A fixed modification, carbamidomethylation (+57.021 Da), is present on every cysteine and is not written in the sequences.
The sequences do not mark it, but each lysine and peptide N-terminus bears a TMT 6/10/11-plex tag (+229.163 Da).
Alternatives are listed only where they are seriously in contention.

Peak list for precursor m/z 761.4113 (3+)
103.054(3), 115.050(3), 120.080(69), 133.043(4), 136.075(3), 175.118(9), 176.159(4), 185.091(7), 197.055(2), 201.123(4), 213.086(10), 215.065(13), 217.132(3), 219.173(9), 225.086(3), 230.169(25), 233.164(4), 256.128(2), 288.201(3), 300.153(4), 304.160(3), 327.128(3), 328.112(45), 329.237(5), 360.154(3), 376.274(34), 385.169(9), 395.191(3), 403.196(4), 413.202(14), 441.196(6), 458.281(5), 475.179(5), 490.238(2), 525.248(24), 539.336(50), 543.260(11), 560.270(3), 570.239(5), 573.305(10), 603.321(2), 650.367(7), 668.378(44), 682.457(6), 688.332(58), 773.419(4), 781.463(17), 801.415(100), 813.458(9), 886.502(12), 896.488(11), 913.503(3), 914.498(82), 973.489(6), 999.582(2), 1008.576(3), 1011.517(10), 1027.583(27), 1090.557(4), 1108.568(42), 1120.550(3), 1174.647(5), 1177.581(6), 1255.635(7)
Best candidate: VEDDLIIFPDDIEYK
How sure: confident, 99%
Runners-up: none found
Elemental formula: C100[13C]8H166N18[15N]2O33 | Theoretical neutral mass: 2281.2135 Da | Cleavages seen: 14 of 14 | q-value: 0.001 | Protein match: Pru domain-containing protein (NEMVEDRAFT_v1g108425, A7S841) | Position in protein: 63-77 | Protein's organism: Nematostella vectensis | Observed mass: 2281.212 Da | Residues the ladder does not order: none
What each peak is:
103.054(3) [n/a], 115.050(3) [n/a], 120.080(69) [imm. F], 133.043(4) [n/a], 136.075(3) [imm. Y], 175.118(9) [n/a], 176.159(4) [n/a], 185.091(7) [internal PD-CO], 197.055(2) [n/a], 201.123(4) [n/a], 213.086(10) [internal PD], 215.065(13) [n/a], 217.132(3) [n/a], 219.173(9) [n/a], 225.086(3) [n/a], 230.169(25) [tag ion], 233.164(4) [n/a], 256.128(2) [n/a], 288.201(3) [n/a], 300.153(4) [n/a], 304.160(3) [n/a], 327.128(3) [n/a], 328.112(45) [internal PDD], 329.237(5) [b1], 360.154(3) [internal FPD], 376.274(34) [y1], 385.169(9) [n/a], 395.191(3) [n/a], 403.196(4) [n/a], 413.202(14) [n/a], 441.196(6) [internal PDDI], 458.281(5) [b2], 475.179(5) [internal FPDD], 490.238(2) [n/a], 525.248(24) [n/a], 539.336(50) [y2], 543.260(11) [n/a], 560.270(3) [n/a], 570.239(5) [internal PDDIE], 573.305(10) [b3], 603.321(2) [n/a], 650.367(7) [y3-H2O], 668.378(44) [y3], 682.457(6) [n/a], 688.332(58) [b4], 773.419(4) [a5], 781.463(17) [y4], 801.415(100) [b5], 813.458(9) [n/a], 886.502(12) [a6], 896.488(11) [y5], 913.503(3) [n/a], 914.498(82) [b6], 973.489(6) [n/a], 999.582(2) [a7], 1008.576(3) [n/a], 1011.517(10) [y6], 1027.583(27) [b7], 1090.557(4) [y7-H2O], 1108.568(42) [y7], 1120.550(3) [n/a], 1174.647(5) [b8], 1177.581(6) [n/a], 1255.635(7) [y8]

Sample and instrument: The analysed material came from Nematostella vectensis. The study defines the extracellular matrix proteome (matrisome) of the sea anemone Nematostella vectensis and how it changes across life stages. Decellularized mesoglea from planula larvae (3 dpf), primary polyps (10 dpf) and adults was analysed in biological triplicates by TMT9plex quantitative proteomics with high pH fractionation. Sample conditions: material: decellularized mesoglea (extracellular matrix). enzyme=trypsin. Which instrument? Q Exactive.